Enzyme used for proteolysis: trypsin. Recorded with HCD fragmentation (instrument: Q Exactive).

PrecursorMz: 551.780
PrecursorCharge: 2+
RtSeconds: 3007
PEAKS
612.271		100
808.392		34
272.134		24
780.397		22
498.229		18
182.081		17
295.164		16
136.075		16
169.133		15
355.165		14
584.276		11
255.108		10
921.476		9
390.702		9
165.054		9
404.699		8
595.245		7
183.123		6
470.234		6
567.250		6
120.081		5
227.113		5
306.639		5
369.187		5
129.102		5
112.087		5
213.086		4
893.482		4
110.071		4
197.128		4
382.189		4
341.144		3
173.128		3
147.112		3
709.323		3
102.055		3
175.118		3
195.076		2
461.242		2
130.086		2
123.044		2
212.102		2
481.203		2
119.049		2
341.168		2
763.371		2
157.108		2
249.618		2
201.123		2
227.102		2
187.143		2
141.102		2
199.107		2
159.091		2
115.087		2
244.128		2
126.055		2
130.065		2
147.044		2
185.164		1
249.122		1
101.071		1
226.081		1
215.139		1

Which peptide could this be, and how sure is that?
RDPENPVLY
Est. probability: 0.99

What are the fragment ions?
102.055: E immonium
112.087: R-NH3 immonium
136.075: Y immonium
169.133: int. PV-CO
182.081: y1
197.128: int. PV
199.107: int. PE-CO
212.102: int. NP
213.086: int. DP
227.102: int. PE
249.618: b4^2
255.108: b2-NH3
272.134: b2
295.164: y2
306.639: b5^2
341.144: int. PEN
355.165: b6^2
369.187: b3
404.699: b7^2
461.242: b8^2
470.234: a4
481.203: b4-NH3
498.229: b4
584.276: a5
595.245: b5-NH3
612.271: b5
709.323: b6
780.397: a7
808.392: b7
893.482: a8
921.476: b8

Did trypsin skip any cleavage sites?
It contains 1, located after R1.

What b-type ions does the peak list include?
b2, b3, b4, b5, b6, b7 and b8.